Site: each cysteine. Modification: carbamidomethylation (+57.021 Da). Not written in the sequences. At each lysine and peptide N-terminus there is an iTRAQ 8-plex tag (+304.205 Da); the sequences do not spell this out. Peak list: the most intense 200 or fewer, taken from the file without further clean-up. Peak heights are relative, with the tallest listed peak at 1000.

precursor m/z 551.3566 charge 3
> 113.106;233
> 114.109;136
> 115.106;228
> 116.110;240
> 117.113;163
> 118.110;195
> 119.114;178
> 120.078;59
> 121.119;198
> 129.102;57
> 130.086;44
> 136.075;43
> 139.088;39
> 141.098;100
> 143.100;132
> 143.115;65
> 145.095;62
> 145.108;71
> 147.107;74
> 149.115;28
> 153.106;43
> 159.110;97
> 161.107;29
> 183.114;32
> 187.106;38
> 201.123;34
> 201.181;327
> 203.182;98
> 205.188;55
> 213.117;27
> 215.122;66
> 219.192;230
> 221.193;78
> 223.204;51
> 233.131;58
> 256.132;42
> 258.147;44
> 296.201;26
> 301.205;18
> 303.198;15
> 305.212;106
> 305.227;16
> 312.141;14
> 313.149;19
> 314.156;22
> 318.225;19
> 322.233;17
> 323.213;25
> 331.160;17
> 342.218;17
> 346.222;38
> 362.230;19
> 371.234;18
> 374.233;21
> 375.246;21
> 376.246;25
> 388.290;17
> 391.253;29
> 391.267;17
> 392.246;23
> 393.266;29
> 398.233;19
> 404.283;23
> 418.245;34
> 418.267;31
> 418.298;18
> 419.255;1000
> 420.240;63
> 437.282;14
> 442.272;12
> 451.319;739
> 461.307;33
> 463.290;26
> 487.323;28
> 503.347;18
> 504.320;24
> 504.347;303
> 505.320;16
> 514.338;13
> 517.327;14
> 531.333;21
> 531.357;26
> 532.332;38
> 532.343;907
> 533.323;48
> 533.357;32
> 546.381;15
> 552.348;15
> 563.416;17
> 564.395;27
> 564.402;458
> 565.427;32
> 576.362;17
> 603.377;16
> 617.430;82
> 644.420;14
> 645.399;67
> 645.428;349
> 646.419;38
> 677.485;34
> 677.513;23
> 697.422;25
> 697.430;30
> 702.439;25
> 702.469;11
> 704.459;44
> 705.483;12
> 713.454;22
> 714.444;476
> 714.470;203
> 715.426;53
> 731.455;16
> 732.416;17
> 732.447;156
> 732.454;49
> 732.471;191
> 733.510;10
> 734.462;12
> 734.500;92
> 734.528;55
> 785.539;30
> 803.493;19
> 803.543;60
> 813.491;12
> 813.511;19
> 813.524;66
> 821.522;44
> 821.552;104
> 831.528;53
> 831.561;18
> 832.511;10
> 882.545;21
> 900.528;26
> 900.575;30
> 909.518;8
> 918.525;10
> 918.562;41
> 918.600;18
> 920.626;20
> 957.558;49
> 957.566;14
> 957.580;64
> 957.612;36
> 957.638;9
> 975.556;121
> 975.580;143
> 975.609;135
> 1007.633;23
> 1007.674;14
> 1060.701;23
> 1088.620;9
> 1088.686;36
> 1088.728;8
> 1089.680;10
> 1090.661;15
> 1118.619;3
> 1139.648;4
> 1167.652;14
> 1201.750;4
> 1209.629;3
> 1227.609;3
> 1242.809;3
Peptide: NLLSVSGILK
Est. probability: 0.99
PTMs: only the fixed ones; Monoisotopic mass: 1651.0494 Da; Mass error: -0.8 ppm; Order taken from the database: none
Explained peaks: 113.106 reporter; 114.109 reporter; 115.106 reporter; 116.110 reporter; 117.113 reporter; 118.110 reporter; 119.114 reporter; 121.119 reporter; 183.114 int. LS-H2O; 187.106 int. SV; 201.123 int. LS; 258.147 int. SGI; 305.212 cleaved tag; 331.160 int. SVSG; 391.267 a1; 419.255 b1; 451.319 y1; 504.320 y7++; 504.347 a2; 514.338 b2-H2O; 532.343 b2; 564.402 y2; 617.430 a3; 645.428 b3; 677.485 y3; 704.459 a4; 714.444 b4-H2O; 715.426 b4-NH3; 732.454 b4; 734.500 y4; 803.543 y5-H2O; 813.524 b5-H2O; 821.552 y5; 831.528 b5; 900.528 b6-H2O; 918.562 b6; 920.626 y6; 957.558 b7-H2O; 975.580 b7; 1007.633 y7; 1201.750 b9

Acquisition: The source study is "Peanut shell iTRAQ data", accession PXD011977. Sample species: Arachis hypogaea. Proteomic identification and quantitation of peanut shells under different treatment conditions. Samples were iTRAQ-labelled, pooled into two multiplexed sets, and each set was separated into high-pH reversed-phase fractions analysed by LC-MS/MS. Conditions of this sample: run type: fraction series; material: shell; extract: high-pH reversed-phase peptide fraction; itraq channels: mixed treatment conditions. Digestion of the proteins employed trypsin. Run on TripleTOF 5600.